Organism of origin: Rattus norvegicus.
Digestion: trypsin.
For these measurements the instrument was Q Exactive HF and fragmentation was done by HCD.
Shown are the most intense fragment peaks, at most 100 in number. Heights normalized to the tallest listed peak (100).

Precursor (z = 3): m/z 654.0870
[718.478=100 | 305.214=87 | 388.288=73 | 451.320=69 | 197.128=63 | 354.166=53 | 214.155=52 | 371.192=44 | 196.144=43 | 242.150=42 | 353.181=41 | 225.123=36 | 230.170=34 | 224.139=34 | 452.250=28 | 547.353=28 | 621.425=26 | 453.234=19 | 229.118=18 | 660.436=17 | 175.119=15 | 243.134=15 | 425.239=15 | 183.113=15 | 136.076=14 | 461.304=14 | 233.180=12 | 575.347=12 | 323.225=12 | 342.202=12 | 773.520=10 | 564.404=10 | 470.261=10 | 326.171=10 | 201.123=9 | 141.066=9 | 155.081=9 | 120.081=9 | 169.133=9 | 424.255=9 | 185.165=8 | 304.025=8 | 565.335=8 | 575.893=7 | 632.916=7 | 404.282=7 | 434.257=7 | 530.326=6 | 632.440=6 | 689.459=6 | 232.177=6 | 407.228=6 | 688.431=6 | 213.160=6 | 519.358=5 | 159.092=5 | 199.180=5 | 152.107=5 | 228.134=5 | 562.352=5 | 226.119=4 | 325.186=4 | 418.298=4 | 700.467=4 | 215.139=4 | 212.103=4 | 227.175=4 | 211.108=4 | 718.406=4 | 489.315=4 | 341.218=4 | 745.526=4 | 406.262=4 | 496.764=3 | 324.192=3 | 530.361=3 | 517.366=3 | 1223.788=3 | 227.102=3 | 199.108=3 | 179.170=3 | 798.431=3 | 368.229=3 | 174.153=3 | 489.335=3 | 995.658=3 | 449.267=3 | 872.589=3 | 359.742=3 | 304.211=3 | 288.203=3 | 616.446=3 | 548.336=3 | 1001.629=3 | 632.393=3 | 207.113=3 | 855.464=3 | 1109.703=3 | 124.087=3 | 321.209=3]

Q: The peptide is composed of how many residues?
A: A total of 12 residues.

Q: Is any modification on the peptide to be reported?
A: Yes. Modification entry: a TMTpro tag on K8 and a TMTpro tag on K12.

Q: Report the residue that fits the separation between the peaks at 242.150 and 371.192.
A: Observed difference: 129.042. Matching residue: glutamate (E). Residue mass: 129.043.

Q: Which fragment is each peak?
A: int PG 155.081, int VI-CO 185.165, int IL-CO 199.180, int EV-CO 201.123, int EV-H2O 211.108, int VI 213.160, a2 214.155, int LE-CO 215.139, b2-H2O 224.139, b2-NH3 225.123, int IL 227.175, int LN 228.134, int EV 229.118, b2 242.150, int LE 243.134, whole tag 305.214, int LEV-H2O 324.192, int ILN 341.218, int LEV 342.202, b3-H2O 353.181, b3-NH3 354.166, y4++ 359.742, b3 371.192, y1 451.320, b4-H2O 452.250, b4-NH3 453.234, b4 470.261, int NK[+304.2071]-CO 519.358, int K[+304.2071]P 530.361, int NK[+304.2071] 547.353, y2 564.404, b5-H2O 565.335, y5++ 575.893, y3 621.425, y6++ 632.916, int LNK[+304.2071] 660.436, y7++ 689.459, y4-H2O 700.467, y4 718.478, int ILNK[+304.2071] 773.520

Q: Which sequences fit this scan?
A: QLEVILNK[+304.2071]PGLK[+304.2071] (prob. 99%)

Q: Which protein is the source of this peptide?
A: Aldo-keto reductase family 1 member D1 (Akr1d1, P31210), residues 174 to 185.

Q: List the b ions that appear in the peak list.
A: b2, b3 and b4.